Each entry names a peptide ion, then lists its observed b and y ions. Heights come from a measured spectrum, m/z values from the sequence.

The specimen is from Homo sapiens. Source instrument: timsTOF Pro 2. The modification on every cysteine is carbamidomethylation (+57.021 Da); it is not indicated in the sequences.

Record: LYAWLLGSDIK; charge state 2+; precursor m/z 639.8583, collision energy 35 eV
BEGIN PEAKS
277.155(100) b2
348.192(49) b3
519.277(58) y5
534.271(36) b4
632.361(50) y6
745.445(66) y7
817.461(29) b7
904.493(28) b8
931.525(57) y8
1002.562(32) y9
1165.625(51) y10
END PEAKS

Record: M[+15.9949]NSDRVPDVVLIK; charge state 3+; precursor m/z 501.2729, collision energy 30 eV
BEGIN PEAKS
236.678(51) y4++
260.197(75) y2
262.086(73) b2
373.281(44) y3
466.201(99) b8++
472.349(56) y4
515.735(95) b9++
565.269(68) b10++
571.418(100) y5
577.351(60) y10++
620.246(46) b5
620.867(68) y11++
677.888(54) y12++
678.353(57) b12++
686.445(50) y6
719.314(50) b6
783.497(27) y7
882.566(31) y8
931.394(57) b8
1030.462(54) b9
1129.531(53) b10
1242.615(39) b11
END PEAKS

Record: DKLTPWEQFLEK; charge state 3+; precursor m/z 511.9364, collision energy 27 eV
BEGIN PEAKS
244.129(69) b2
458.261(95) b4
536.308(56) y4
538.774(85) y8++
555.314(37) b5
664.366(75) y5
741.393(100) b6
793.409(51) y6
979.488(49) y7
END PEAKS

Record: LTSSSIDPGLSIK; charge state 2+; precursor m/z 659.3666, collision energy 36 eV
BEGIN PEAKS
302.171(30) b3
347.229(46) y3
476.235(24) b5
589.319(20) b6
614.387(100) y6
704.346(30) b7
729.414(28) y7
842.498(15) y8
858.420(19) b9
929.530(9) y9
1016.562(13) y10
1103.594(19) y11
1204.642(18) y12
END PEAKS

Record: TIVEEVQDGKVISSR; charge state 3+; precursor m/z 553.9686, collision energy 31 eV
BEGIN PEAKS
349.183(69) y3
431.243(58) y8++
462.267(59) y4
495.272(51) y9++
544.807(34) y10++
561.336(38) y5
572.293(30) b5
609.328(95) y11++
671.361(36) b6
673.849(100) y12++
689.430(36) y6
723.383(70) y13++
746.452(41) y7
861.479(29) y8
989.537(43) y9
1217.648(43) y11
END PEAKS

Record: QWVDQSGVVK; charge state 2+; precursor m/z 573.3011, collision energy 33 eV
BEGIN PEAKS
246.181(96) y2
402.271(47) y4
489.303(66) y5
617.362(100) y6
732.389(86) y7
831.457(73) y8
900.421(84) b8
END PEAKS

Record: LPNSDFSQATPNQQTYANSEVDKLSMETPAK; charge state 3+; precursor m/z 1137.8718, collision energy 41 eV
BEGIN PEAKS
416.250(54) y4
527.246(59) b5
674.314(40) b6
810.401(100) y15++
889.405(65) b8
960.442(35) b9
1061.490(49) b10
1176.063(74) y21++
1326.135(40) y24++
END PEAKS

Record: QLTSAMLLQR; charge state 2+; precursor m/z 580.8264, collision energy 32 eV
BEGIN PEAKS
303.178(29) y2
343.198(18) b3
416.262(47) y3
501.267(21) b5
529.346(59) y4
660.386(29) y5
731.423(20) y6
818.455(37) y7
919.503(100) y8
986.534(14) b9
1032.587(69) y9
END PEAKS

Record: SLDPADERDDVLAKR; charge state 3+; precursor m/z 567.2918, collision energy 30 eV
BEGIN PEAKS
316.150(24) b3
374.251(19) y3
487.335(3) y4
551.304(22) y9++
586.404(13) y5
608.818(30) y10++
644.336(17) y11++
692.863(100) y12++
701.430(19) y6
750.376(50) y13++
816.457(9) y7
1114.465(21) b10
END PEAKS

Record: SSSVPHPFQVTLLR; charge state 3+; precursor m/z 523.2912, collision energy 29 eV
BEGIN PEAKS
288.203(35) y2
298.145(43) b6++
401.287(50) y3
487.295(76) y8++
502.335(13) y4
555.825(73) y9++
595.283(35) b6
601.403(37) y5
604.351(46) y10++
653.885(48) y11++
697.377(81) b13++
697.401(65) y12++
729.462(22) y6
740.917(48) y13++
839.405(39) b8
876.530(40) y7
973.583(100) y8
1110.642(21) y9
1207.695(24) y10
END PEAKS